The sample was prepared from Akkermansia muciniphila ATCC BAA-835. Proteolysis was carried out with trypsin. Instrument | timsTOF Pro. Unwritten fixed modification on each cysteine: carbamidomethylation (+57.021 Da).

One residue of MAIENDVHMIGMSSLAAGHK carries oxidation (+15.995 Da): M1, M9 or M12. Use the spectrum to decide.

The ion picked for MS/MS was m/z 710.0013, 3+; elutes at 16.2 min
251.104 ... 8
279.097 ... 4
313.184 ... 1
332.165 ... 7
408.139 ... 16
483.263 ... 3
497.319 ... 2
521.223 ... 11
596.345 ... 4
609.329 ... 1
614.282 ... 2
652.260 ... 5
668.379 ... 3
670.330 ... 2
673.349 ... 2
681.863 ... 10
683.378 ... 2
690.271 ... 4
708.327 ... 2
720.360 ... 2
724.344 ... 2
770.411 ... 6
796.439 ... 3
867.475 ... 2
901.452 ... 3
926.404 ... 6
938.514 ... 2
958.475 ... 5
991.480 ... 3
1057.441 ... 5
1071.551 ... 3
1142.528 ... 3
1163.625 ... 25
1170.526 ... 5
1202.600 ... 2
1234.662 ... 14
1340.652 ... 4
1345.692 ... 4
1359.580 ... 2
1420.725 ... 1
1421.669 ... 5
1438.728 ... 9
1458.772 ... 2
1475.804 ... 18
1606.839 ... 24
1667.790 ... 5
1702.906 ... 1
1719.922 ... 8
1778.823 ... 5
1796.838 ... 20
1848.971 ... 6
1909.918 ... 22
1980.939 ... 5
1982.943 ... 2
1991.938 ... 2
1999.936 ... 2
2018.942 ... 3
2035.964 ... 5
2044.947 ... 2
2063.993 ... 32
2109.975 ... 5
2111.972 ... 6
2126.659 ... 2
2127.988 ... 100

It sits on M1: M(+15.99)AIENDVHMIGMSSLAAGHK. Judged by y14 at 1438.728, y17 at 1796.838 and y18 at 1909.918, the fit is to M1 and not to M9. The evidence from y14 at 1438.728, y17 at 1796.838 and y18 at 1909.918 fits M1 and not M12.

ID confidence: 99%
Fragment assignments: internal-LAAG 313.184 | b3 332.165 | y5 483.263 | y6 596.345 | b11^2+ 614.282 | y13^2+ 670.330 | y7 683.378 | b6 690.271 | y8 770.411 | y9 901.452 | b8 926.404 | y10 958.475 | b9 1057.441 | y11 1071.551 | a10 1142.528 | b10 1170.526 | y12 1202.600 | y14-H2O 1420.725 | y14 1438.728 | y16 1667.790 | y17-H2O 1778.823 | y17 1796.838 | y18 1909.918 | y19 1980.939 | precursor 2127.988